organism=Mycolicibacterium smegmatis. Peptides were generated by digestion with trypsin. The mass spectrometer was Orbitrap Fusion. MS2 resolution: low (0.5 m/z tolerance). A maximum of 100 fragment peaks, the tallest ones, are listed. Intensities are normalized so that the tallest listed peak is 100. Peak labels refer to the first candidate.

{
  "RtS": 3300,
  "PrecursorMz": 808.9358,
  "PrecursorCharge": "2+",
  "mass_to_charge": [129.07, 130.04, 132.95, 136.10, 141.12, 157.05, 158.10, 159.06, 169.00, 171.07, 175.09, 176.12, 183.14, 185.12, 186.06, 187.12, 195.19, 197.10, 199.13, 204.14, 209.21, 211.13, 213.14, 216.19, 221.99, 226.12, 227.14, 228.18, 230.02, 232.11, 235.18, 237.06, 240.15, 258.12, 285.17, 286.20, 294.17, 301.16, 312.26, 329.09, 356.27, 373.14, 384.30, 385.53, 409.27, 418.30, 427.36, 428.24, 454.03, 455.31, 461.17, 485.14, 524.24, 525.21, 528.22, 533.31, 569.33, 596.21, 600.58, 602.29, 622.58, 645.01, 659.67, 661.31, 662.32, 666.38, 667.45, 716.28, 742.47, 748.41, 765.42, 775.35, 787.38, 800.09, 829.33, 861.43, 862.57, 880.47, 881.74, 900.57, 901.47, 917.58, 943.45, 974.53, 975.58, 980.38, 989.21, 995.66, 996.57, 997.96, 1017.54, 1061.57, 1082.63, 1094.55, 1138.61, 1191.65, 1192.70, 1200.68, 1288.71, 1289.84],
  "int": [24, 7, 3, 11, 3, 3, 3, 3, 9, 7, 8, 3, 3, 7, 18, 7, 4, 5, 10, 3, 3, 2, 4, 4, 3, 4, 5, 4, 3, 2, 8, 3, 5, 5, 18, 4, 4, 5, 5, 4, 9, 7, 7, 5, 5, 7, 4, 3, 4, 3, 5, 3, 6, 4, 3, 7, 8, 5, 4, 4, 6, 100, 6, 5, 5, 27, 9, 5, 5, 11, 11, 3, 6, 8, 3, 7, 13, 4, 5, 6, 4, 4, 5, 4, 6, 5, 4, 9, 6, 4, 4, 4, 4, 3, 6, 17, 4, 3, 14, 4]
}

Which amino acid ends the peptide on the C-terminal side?
Residue: arginine (R).

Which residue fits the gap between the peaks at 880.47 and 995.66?
The observed gap, 115.19, agrees with the residue mass of aspartate (D), 115.03.

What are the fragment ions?
175.09 [y1 +R], 373.14 [y3 +TP], 569.33 [y5 +PV], 666.38 [y6 +P], 765.42 [y7 +V], 880.47 [y8 +D], 995.66 [y9 +D], 1094.55 [y10 +V], 1191.65 [y11 +P], 1288.71 [y12 +P], 645.01 [y12^2], 171.07 [b2 +IG], 258.12 [b3 +S], 329.09 [b4 +A], 157.05 [y1-H2O], 356.27 [y3-NH3], 748.41 [y7-NH3], 862.57 [y8-H2O], 240.15 [b3-H2O], 301.16 [a4], 667.45 [y6 iso1], 996.57 [y9 iso1], 1192.70 [y11 iso1], 1289.84 [y12 iso1]

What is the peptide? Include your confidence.
IGSAPPVDDVPPVTPR
Confidence: very strong, 99%

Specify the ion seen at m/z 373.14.
Assignment for m/z 373.14: y3, i.e. the last 3 residues (TPR), charge 1+.

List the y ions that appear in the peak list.
y1, y3, y5, y6, y7, y8, y9, y10, y11 and y12.